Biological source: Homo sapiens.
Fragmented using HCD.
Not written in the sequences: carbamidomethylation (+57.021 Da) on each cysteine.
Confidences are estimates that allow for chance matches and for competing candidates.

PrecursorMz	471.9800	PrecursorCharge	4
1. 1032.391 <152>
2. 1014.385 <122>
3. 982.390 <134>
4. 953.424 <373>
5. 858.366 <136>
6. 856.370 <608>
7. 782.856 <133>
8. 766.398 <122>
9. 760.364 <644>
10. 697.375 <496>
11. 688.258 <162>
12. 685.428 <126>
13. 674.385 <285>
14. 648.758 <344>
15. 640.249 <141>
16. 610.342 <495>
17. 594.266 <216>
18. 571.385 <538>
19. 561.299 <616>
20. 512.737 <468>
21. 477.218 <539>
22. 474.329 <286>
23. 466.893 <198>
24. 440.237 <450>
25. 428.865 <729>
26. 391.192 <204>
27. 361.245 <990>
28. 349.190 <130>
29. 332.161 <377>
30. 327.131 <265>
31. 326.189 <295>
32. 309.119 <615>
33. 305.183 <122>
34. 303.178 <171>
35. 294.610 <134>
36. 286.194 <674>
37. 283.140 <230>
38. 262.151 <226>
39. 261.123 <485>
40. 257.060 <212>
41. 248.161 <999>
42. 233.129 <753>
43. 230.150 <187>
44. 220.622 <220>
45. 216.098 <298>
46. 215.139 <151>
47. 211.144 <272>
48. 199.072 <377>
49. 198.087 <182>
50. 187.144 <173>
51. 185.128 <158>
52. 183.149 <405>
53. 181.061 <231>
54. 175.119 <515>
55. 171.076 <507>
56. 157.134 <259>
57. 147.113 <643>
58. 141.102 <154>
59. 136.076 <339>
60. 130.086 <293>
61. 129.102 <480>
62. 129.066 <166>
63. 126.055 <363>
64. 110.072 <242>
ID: DIDKGAPYAPCSGIHQR (prob. 90%)
Modified residues: only the fixed ones; Mass error: -2.1 ppm; Bond coverage: 5 of 16; Protein match: Beta-1,3-galactosyl-O-glycosyl-glycoprotein beta-1,6-N-acetylglucosaminyltransferase 3 (GCNT3, O95395); Location: 372-388; Species: Homo sapiens; Neutral mass: 1883.891 Da
Assigned peaks:
1. 1032.391 <152> "?"
2. 1014.385 <122> "?"
3. 982.390 <134> "?"
4. 953.424 <373> "?"
5. 858.366 <136> "?"
6. 856.370 <608> "?"
7. 782.856 <133> "?"
8. 766.398 <122> "?"
9. 760.364 <644> "?"
10. 697.375 <496> "y6+"
11. 688.258 <162> "?"
12. 685.428 <126> "?"
13. 674.385 <285> "?"
14. 648.758 <344> "?"
15. 640.249 <141> "?"
16. 610.342 <495> "y5+"
17. 594.266 <216> "?"
18. 571.385 <538> "?"
19. 561.299 <616> "?"
20. 512.737 <468> "?"
21. 477.218 <539> "?"
22. 474.329 <286> "?"
23. 466.893 <198> "?"
24. 440.237 <450> "y3+"
25. 428.865 <729> "?"
26. 391.192 <204> "?"
27. 361.245 <990> "?"
28. 349.190 <130> "y6++"
29. 332.161 <377> "?"
30. 327.131 <265> "?"
31. 326.189 <295> "?"
32. 309.119 <615> "?"
33. 305.183 <122> "?"
34. 303.178 <171> "y2+"
35. 294.610 <134> "?"
36. 286.194 <674> "?"
37. 283.140 <230> "?"
38. 262.151 <226> "?"
39. 261.123 <485> "?"
40. 257.060 <212> "?"
41. 248.161 <999> "?"
42. 233.129 <753> "y6+++"
43. 230.150 <187> "?"
44. 220.622 <220> "y3++"
45. 216.098 <298> "?"
46. 215.139 <151> "?"
47. 211.144 <272> "?"
48. 199.072 <377> "?"
49. 198.087 <182> "?"
50. 187.144 <173> "?"
51. 185.128 <158> "?"
52. 183.149 <405> "?"
53. 181.061 <231> "?"
54. 175.119 <515> "y1+"
55. 171.076 <507> "?"
56. 157.134 <259> "?"
57. 147.113 <643> "?"
58. 141.102 <154> "?"
59. 136.076 <339> "imm Y"
60. 130.086 <293> "?"
61. 129.102 <480> "?"
62. 129.066 <166> "?"
63. 126.055 <363> "?"
64. 110.072 <242> "imm H"